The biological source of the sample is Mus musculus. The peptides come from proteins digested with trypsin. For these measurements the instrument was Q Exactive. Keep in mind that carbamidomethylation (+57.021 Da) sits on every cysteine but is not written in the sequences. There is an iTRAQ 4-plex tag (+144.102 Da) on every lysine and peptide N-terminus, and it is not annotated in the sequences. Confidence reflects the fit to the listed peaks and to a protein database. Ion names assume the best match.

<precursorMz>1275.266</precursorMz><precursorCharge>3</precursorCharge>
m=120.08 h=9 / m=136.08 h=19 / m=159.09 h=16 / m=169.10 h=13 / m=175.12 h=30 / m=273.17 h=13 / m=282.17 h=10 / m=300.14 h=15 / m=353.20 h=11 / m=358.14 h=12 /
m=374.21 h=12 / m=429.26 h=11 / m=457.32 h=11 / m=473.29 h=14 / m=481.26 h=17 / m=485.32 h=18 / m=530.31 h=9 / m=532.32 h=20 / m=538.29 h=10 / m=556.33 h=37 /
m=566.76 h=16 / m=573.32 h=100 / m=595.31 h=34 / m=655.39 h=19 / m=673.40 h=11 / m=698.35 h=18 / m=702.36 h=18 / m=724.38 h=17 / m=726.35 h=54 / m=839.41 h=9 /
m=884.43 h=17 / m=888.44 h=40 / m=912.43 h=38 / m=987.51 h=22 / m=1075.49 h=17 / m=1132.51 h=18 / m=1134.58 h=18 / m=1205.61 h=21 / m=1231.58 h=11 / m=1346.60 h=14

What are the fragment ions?
y1 175.12, y5 573.32, y6 702.36, y7 888.44, y8 987.51, y9 1134.58, y10 1205.61, b1 282.17, b2 353.20, b3 481.26, b4 538.29, b5 595.31, b6 726.35, b7 912.43, b8 1075.49, b9 1132.51, b9++ 566.76, b10 1231.58, b11 1346.60, a6 698.35, a7 884.43, PA internal 169.10, PAM internal 300.14, NNE internal 358.14, imm F 120.08, imm Y 136.08, imm W 159.09

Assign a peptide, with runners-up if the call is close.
{"HAQGGMWYGVDINNENIADNFQAFVWEPAMVR": "99%"}

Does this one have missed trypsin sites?
None were missed.